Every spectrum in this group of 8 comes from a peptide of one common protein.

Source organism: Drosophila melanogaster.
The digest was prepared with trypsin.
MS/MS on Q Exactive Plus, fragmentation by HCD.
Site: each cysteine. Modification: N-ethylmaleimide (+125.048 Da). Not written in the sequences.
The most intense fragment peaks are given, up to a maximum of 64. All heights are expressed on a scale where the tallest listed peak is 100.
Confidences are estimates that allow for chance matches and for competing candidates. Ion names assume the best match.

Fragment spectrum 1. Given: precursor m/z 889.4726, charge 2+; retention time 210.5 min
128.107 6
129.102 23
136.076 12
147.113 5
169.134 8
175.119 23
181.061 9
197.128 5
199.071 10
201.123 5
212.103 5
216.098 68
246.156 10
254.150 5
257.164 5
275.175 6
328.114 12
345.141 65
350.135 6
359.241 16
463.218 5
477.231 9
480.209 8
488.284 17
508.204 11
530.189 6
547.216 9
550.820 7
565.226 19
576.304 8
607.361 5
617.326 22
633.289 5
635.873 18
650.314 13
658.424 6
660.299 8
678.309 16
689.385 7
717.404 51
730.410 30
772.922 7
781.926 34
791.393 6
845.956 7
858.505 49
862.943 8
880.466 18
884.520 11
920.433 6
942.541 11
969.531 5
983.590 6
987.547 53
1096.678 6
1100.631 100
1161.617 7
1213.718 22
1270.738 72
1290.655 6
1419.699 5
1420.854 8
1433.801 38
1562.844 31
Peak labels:
136.076: immonium Y
175.119: y1
199.071: b2-NH3
216.098: b2
246.156: y2
328.114: b3-NH3
345.141: b3
350.135: internal EYG
359.241: y3
463.218: internal EYGI
480.209: a4
488.284: y4
508.204: b4
547.216: b5-H2O
550.820: y9++
565.226: b5
607.361: y10++
617.326: y5
635.873: y11++
650.314: a6
660.299: b6-H2O
678.309: b6
717.404: y12++
730.410: y6
772.922: y13-H2O++
781.926: y13++
791.393: b7
845.956: y14++
858.505: y7
880.466: parent-H2O++
920.433: b8
969.531: y8-H2O
987.547: y8
1100.631: y9
1161.617: b10
1213.718: y10
1270.738: y11
1290.655: b11
1419.699: b12
1433.801: y12
1562.844: y13
Proposed peptides:
#1 SQEYGILEKLEELAR (0.99)

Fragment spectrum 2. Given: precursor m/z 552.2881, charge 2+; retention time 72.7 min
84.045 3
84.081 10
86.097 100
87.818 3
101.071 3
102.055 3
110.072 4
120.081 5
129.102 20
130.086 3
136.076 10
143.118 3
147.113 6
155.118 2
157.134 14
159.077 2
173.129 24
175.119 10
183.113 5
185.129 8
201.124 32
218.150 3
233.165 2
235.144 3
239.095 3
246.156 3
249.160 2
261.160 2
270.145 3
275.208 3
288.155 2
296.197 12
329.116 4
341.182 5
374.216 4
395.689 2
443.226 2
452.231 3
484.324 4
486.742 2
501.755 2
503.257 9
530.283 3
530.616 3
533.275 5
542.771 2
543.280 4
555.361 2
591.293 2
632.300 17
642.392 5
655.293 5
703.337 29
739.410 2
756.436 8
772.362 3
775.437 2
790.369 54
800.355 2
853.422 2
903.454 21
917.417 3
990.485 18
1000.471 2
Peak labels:
84.045: immonium E-H2O
86.097: immonium L/I
101.071: immonium Q
102.055: immonium E
159.077: internal SA
173.129: a2
175.119: y1
183.113: b2-H2O
201.124: b2
246.156: y2
270.145: internal SLS-H2O
288.155: internal SLS
296.197: b3-H2O
374.216: y3
395.689: y7++
443.226: y8-H2O++
452.231: y8++
486.742: y9-H2O++
503.257: y4
543.280: parent-H2O++
632.300: y5
703.337: y6
772.362: y7-H2O
790.369: y7
903.454: y8
990.485: y9
Proposed peptides:
#1 LSLSAEEQAR (0.99)

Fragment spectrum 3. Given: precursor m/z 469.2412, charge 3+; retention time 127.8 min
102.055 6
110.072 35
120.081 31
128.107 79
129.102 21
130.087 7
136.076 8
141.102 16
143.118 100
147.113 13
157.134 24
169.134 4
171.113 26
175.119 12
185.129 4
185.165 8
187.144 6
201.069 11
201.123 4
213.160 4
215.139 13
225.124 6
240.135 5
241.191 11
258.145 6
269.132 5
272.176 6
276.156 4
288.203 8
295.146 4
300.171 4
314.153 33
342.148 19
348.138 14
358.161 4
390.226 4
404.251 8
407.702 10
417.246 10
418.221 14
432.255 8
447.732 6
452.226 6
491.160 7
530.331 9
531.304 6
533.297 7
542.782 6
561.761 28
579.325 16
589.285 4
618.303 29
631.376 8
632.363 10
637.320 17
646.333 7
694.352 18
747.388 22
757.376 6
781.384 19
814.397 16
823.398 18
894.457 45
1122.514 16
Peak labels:
102.055: immonium E
120.081: immonium F
129.102: y1-H2O
130.087: y1-NH3
143.118: a2
147.113: y1
171.113: b2
258.145: y2-H2O
276.156: y2
404.251: y3
447.732: y7++
491.160: internal CFD
533.297: y4
561.761: y8++
618.303: y9++
632.363: y5
747.388: y6
894.457: y7
1122.514: y8
Proposed peptides:
#1 AVLCFDVEKEK (0.99)

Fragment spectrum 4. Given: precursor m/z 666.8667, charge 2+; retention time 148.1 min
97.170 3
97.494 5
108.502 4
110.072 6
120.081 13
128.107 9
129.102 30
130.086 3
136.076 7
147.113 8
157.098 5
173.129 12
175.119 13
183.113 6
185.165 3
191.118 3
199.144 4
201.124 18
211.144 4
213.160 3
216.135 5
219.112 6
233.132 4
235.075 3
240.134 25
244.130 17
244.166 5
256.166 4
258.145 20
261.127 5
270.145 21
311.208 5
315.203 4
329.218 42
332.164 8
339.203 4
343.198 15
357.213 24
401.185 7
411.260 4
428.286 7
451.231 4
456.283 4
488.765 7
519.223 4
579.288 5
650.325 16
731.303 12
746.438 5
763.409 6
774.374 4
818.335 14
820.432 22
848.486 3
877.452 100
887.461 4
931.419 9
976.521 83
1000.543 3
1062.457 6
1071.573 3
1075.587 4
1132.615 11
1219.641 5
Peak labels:
120.081: immonium F
129.102: internal GV-CO
157.098: internal GV
173.129: a2
175.119: y1
183.113: b2-H2O
199.144: internal VV
201.124: b2
240.134: b3-H2O
244.130: internal SGV
256.166: internal GVV
258.145: b3
329.218: a4
339.203: b4-H2O
343.198: internal SGVV
357.213: b4
428.286: a5
451.231: y3
456.283: b5
488.765: y9++
579.288: y4
650.325: y5
763.409: y6
820.432: y7
877.452: y8
976.521: y9
1075.587: y10
1132.615: y11
1219.641: y12
Proposed peptides:
#1 LSGVVGGLAQFER (0.99)

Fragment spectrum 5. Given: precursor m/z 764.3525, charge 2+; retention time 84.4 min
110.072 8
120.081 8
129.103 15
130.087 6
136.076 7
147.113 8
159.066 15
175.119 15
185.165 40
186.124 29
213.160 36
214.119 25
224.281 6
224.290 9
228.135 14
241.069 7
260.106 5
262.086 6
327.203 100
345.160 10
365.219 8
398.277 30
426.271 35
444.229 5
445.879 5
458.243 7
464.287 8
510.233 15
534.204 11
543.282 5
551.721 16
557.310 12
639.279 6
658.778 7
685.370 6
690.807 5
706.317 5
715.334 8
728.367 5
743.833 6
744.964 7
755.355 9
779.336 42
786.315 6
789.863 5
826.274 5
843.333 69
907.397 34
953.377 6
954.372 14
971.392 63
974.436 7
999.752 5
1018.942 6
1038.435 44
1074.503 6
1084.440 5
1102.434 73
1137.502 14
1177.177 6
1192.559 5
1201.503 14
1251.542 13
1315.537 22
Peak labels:
175.119: y1
185.165: a2
186.124: internal NV-CO
213.160: b2
214.119: internal NV
228.135: internal LN
260.106: internal MQ
327.203: b3
345.160: internal NVM
398.277: a4
426.271: b4
458.243: internal LNVM
510.233: y4
551.721: y9++
557.310: b5
639.279: y5
685.370: b6
755.355: parent-H2O++
779.336: y7-CH4SO
786.315: y6
843.333: y7
907.397: y8-CH4SO
953.377: y8-H2O
954.372: y8-NH3
971.392: y8
1038.435: y9-CH4SO
1102.434: y9
1137.502: y10-CH4SO
1201.503: y10
1251.542: y11-CH4SO
1315.537: y11
Proposed peptides:
#1 VLNVMQGM(ox)ESM(ox)TR (0.99)

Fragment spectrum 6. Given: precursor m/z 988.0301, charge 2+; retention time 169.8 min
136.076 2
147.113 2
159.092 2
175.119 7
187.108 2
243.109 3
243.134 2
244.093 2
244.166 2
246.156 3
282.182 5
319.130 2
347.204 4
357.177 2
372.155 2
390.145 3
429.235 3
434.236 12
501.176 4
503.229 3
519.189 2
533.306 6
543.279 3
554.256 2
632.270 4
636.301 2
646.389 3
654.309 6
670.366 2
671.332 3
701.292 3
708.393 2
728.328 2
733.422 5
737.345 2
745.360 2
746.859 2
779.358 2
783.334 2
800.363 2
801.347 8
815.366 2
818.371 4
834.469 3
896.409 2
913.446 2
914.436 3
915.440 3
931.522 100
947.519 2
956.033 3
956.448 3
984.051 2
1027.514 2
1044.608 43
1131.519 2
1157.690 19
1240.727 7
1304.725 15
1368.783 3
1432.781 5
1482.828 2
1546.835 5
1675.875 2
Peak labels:
175.119: y1
187.108: b2
243.109: internal NQ
243.134: internal IE
244.093: internal EN
246.156: y2
282.182: b3-H2O
347.204: y3
357.177: internal IEN
390.145: internal NQM(ox)
429.235: b4
434.236: y4
503.229: internal NQM(ox)I
519.189: internal ENQM(ox)
533.306: y5
543.279: b5
646.389: y6
654.309: b6-NH3
671.332: b6
733.422: y7
800.363: b7-H2O
801.347: b7-NH3
818.371: b7
834.469: y8
913.446: b8-H2O
914.436: b8-NH3
915.440: b8-NH3 iso1
931.522: y9
956.033: parent-CH4SO++
1027.514: b9-NH3
1044.608: y10
1157.690: y11
1240.727: y12-CH4SO
1304.725: y12
1368.783: y13-CH4SO
1432.781: y13
1482.828: y14-CH4SO
1546.835: y14
1675.875: y15
Proposed peptides:
#1 VSIENQM(ox)ILPTSLVSTAR (0.99)

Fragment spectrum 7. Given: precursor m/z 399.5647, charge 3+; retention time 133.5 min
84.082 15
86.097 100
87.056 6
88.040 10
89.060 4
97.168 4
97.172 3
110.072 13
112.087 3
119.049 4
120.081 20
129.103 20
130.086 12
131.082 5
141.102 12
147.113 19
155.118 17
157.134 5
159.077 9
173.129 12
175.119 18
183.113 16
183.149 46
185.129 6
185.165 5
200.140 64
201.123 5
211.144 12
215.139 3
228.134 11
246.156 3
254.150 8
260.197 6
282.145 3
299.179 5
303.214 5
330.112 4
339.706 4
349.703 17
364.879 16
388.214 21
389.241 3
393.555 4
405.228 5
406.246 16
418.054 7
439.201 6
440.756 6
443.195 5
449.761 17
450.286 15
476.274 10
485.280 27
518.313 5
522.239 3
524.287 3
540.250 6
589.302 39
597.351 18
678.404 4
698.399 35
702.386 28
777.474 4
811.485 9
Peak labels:
84.082: immonium K-NH3
86.097: immonium L/I
87.056: a1
112.087: immonium R-NH3
120.081: immonium F
131.082: internal AS-CO
157.134: internal IA-CO
159.077: internal AS
173.129: internal SL-CO
175.119: y1
183.113: internal SL-H2O
185.129: internal IA
200.140: a2
201.123: internal SL
215.139: internal LT
228.134: b2
282.145: b3-NH3
299.179: y4++
303.214: y2
349.703: y5++
406.246: y6++
440.756: y7-H2O++
449.761: y7++
450.286: y3
476.274: y8-H2O++
485.280: y8++
524.287: internal TFFK
597.351: y4
698.399: y5
811.485: y6
Proposed peptides:
#1 NIASLTFFKR (0.99)

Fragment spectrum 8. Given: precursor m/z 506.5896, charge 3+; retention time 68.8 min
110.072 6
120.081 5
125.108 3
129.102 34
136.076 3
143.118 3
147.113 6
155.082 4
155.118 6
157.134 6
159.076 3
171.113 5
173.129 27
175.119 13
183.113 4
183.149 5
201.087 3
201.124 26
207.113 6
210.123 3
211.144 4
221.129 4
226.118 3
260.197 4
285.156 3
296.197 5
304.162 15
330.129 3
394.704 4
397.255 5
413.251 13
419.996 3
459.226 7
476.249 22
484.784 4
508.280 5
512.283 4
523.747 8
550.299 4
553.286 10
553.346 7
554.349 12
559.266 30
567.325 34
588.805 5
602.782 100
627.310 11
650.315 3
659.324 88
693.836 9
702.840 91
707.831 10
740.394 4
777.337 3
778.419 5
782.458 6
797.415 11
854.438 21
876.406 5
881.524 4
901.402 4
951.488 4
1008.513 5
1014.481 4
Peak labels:
159.076: internal SA
173.129: a2
175.119: y1
183.113: b2-H2O
201.087: internal AE
201.124: b2
296.197: b3-H2O
304.162: y2
330.129: internal AEE
394.704: y6++
459.226: y7++
523.747: y8++
559.266: y9++
602.782: y10++
650.315: y11-H2O++
659.324: y11++
693.836: y12-H2O++
702.840: y12++
Proposed peptides:
#1 LSLSAEEQAREER (0.99)
Probably co-isolated: KNVAPGPGGLDDHLK (3+, m/z 506.61): y1 147.113, y2 260.197, y3 397.255, b4 413.251, y4 512.283, b6 567.325, y5 627.310, y6 740.394, b9 778.419, y7 797.415, y8 854.438, y9 951.488, y10 1008.513

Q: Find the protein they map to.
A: E3 ubiquitin-protein ligase UBR1 (Ubr1, Q9VX91).